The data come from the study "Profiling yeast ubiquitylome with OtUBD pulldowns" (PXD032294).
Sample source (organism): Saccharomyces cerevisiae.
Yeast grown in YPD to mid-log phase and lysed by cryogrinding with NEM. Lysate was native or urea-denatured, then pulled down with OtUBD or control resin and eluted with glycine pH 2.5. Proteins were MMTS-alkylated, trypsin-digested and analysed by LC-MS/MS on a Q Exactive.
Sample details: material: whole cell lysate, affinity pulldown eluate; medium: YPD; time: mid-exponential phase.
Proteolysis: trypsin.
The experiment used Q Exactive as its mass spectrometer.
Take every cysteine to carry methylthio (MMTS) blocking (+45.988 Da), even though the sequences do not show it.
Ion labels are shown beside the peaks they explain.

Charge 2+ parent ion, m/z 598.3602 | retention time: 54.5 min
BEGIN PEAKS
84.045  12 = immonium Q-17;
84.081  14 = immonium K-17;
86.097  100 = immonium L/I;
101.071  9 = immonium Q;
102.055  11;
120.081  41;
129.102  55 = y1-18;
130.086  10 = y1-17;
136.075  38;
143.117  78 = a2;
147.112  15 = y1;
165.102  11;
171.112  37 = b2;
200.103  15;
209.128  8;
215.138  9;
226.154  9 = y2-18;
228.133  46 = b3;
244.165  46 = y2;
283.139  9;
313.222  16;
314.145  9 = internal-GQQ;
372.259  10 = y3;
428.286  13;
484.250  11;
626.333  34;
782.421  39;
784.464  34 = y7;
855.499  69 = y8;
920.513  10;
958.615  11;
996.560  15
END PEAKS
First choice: GLGIAGQQVKPK
Assignment confidence: 0.99
Modified residues: none; Molecular formula: C53H94N16O15; Theoretical neutral mass: 1194.7085 Da; Backbone bonds with an ion: 7 of 11; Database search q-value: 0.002; Organism: Saccharomyces cerevisiae; Order not fixed by the main ion series: G1-L2, G6-V9